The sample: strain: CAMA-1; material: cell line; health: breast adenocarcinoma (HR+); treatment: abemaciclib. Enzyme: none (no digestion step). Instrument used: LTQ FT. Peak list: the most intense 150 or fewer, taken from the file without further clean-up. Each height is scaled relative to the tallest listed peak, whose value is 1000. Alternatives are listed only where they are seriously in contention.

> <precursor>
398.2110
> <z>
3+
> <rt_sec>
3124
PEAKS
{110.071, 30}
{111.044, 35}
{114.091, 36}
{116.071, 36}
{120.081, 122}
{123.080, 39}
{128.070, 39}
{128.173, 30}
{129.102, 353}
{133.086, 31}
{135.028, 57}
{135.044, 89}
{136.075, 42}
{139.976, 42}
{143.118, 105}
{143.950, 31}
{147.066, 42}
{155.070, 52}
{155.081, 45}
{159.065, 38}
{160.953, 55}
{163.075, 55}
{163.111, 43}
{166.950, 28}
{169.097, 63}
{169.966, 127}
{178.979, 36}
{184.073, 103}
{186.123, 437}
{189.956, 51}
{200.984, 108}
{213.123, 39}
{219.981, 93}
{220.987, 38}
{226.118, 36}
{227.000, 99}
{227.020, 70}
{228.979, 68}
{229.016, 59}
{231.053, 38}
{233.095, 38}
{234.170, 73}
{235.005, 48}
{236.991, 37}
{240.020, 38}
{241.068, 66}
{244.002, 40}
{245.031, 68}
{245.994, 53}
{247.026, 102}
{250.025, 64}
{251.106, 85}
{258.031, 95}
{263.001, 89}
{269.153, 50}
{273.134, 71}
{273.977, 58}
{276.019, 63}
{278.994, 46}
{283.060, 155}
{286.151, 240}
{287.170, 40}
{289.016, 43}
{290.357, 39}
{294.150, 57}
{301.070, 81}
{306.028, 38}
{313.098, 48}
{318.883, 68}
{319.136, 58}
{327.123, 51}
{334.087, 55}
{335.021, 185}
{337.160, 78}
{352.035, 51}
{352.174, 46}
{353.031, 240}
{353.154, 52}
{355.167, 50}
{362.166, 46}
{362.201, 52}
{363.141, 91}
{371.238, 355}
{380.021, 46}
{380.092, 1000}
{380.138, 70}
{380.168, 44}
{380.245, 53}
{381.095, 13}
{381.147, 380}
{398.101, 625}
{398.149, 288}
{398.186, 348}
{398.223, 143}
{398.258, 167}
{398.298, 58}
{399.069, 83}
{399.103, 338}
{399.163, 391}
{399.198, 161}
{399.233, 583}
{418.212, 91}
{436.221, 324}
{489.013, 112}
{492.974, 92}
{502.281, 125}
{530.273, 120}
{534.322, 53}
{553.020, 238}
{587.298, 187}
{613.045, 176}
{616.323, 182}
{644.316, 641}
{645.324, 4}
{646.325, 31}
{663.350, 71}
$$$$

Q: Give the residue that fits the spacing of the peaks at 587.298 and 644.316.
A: gap=57.018; residue=glycine (G); residue mass=57.021

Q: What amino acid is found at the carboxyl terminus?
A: Methionine, M.

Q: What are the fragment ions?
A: 251.11 is y2 | 436.22 is y4 | 663.35 is y7 | 286.15 is b2 | 530.27 is b4 | 587.30 is b5 | 294.15 is b5(2+) | 644.32 is b6 | 233.10 is y2-18 | 418.21 is y4-18 | 646.33 is y7-17 | 371.24 is a3 | 502.28 is a4 | 616.32 is a6 | 287.17 is int(GKT) | 645.32 is b6 isotope

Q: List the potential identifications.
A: RELMGGIGKTM
Match confidence: 0.99

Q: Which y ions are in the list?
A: y2, y4 and y7.